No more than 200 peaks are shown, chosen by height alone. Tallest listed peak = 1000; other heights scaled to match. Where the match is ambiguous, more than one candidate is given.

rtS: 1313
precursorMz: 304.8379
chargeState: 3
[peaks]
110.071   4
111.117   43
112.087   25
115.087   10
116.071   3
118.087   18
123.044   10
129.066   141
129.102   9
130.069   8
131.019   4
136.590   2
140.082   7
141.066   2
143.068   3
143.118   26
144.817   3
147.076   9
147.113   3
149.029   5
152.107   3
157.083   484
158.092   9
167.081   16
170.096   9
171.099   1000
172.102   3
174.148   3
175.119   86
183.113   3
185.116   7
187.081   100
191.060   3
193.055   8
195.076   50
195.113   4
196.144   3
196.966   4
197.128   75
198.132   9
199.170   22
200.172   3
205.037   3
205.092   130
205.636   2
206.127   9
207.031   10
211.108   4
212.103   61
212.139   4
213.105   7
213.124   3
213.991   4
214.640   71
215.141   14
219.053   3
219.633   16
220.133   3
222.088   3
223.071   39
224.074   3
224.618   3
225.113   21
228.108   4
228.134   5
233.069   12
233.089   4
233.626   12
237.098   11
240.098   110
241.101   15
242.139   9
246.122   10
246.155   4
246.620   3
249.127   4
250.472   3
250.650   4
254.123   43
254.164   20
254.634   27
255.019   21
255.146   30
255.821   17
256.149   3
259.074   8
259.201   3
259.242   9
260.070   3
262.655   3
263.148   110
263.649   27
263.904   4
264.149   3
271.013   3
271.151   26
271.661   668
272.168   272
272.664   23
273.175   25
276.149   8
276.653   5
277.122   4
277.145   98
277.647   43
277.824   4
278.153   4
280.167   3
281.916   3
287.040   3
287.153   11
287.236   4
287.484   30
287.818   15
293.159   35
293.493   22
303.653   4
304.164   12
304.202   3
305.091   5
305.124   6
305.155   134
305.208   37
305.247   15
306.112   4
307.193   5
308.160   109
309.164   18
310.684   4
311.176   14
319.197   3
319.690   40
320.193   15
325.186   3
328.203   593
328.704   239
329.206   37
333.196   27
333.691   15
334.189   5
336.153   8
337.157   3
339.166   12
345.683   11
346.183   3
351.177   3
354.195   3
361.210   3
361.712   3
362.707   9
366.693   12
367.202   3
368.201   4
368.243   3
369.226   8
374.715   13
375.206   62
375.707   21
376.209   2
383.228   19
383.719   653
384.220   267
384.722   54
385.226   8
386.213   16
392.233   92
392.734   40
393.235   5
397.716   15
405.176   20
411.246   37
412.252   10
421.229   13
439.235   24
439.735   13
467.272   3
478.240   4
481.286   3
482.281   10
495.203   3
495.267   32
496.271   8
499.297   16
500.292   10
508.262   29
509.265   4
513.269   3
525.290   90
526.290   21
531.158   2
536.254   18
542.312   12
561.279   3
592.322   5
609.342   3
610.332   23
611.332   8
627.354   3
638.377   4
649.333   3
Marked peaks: 175.119 = y1 +R, 136.590 = y2++ +P, 214.640 = y3++ +R, 542.312 = y4 +N, 271.661 = y4++, 328.203 = y5++ +L, 392.233 = y6++ +Q, 158.092 = y1-NH3, 255.146 = y2-NH3, 411.246 = y3-NH3, 206.127 = y3-NH3++, 525.290 = y4-NH3, 263.148 = y4-NH3++, 638.377 = y5-NH3, 319.690 = y5-NH3++, 383.719 = y6-NH3++, 240.098 = b2-H2O, 228.134 = internal LN, 271.151 = internal NR, 368.201 = internal NRP, 481.286 = internal LNRP, 112.087 = R-NH3 immonium, 215.141 = y3++ iso1, 241.101 = b2-H2O iso1, 256.149 = y2-NH3 iso1, 263.649 = y4-NH3++ iso1, 264.149 = y4-NH3++ iso2, 320.193 = y5-NH3++ iso1, 328.704 = y5++ iso1, 329.206 = y5++ iso2, 384.220 = y6-NH3++ iso1, 384.722 = y6-NH3++ iso2, 385.226 = y6-NH3++ iso3, 392.734 = y6++ iso1, 393.235 = y6++ iso2, 412.252 = y3-NH3 iso1, 526.290 = y4-NH3 iso1
Suggested sequence: EQLNRPR (confident)
Elemental formula: C37H65N15O12; Matched intensity: 45%; Cleavages seen: 6 of 6; Protein's organism: Homo sapiens; Stretches of unproven order: none

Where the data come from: Organism of origin: Homo sapiens. Digestion of the proteins employed trypsin. Fragmented using HCD.